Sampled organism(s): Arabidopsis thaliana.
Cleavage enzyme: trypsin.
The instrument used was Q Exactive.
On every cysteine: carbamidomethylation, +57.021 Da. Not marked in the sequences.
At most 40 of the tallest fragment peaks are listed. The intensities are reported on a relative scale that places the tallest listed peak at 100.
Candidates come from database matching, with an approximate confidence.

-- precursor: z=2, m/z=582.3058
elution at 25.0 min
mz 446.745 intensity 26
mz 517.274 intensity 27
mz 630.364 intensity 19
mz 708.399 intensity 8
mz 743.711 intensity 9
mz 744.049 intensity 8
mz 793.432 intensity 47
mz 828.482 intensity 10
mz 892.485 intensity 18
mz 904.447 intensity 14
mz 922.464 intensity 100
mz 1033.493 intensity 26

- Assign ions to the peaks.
  - y4, 517.27
- y5 +L, 630.36
- y6 +Y, 793.43
- y7 +E, 922.46
- y7-H2O, 904.45
- y8-NH3, 1033.49

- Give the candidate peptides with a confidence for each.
  LQEYLDQVR [fairly high]